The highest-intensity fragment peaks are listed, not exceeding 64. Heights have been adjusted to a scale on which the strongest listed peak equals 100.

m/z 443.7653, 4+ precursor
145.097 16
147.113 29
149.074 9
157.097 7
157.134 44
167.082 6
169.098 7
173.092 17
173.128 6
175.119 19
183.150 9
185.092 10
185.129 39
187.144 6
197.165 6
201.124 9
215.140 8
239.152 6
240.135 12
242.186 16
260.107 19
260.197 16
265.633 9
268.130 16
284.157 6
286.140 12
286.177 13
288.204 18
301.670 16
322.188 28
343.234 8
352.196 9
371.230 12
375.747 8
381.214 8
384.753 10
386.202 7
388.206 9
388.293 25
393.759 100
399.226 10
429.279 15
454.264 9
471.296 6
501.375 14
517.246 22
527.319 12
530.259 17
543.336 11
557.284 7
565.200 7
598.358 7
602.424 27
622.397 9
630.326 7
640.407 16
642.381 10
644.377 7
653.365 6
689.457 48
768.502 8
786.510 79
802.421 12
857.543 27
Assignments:
* 145.097 = TA-CO internal
* 147.113 = y1
* 157.097 = PS-CO internal
* 157.134 = AL-CO internal
* 167.082 = PS-H2O internal
* 169.098 = AP internal
* 173.092 = TA internal
* 185.092 = PS internal
* 185.129 = AL internal
* 187.144 = IT-CO internal
* 215.140 = IT internal
* 242.186 = y2-H2O
* 260.107 = b2
* 260.197 = y2
* 268.130 = PST-H2O internal
* 286.140 = PST internal
* 286.177 = ITA internal
* 343.234 = TIK internal
* 371.230 = KEI internal
* 384.753 = y7-H2O++
* 386.202 = QKE internal
* 388.206 = b3
* 388.293 = y3
* 393.759 = y7++
* 399.226 = PSTI internal
* 429.279 = y8++
* 501.375 = y4
* 517.246 = b4
* 527.319 = PSTIK internal
* 602.424 = y5
* 630.326 = b5
* 640.407 = PSTIKI internal
* 689.457 = y6
* 768.502 = y7-H2O
* 786.510 = y7
* 802.421 = b7
* 857.543 = y8
Putative peptide: MQKEITALAPSTIKIK
P(correct): 50%
Other candidates: MQKEITALAPSTLKIK - 50%
Neutral mass: 1771.032 Da

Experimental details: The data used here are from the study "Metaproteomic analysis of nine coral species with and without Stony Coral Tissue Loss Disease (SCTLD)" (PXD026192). The sample: organism: Pseudodiploria strigosa; material: coral nubbin (tissue with skeleton). The proteins had been digested by trypsin. Measurements were performed with Orbitrap Fusion Lumos as the instrument.